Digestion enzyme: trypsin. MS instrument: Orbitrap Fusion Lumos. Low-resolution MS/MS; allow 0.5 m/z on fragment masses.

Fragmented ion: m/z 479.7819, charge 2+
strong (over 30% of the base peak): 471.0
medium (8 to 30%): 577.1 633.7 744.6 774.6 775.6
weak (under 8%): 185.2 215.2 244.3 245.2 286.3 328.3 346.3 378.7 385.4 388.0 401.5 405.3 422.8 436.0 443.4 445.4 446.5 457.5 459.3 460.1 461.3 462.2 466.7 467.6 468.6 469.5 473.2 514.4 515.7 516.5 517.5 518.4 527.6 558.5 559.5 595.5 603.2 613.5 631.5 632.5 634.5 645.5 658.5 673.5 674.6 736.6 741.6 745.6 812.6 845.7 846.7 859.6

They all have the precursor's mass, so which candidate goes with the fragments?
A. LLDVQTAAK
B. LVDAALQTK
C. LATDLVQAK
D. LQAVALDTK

Option C. Per candidate, the matched b and y ions number 5 for A, 6 for B, 15 for C and 3 for D.

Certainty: 0.99
Identified fragments: y3 +QAK at 346.3; y4 +V at 445.4; y6 +DL at 673.5; y7 +T at 774.6; y7 2+ at 388.0; b2 +LA at 185.2; b5 +TDL at 514.4; b6 +V at 613.5; prec-H2O 2+ at 471.0; y4 isotope at 446.5; y6 isotope at 674.6; y7 isotope at 775.6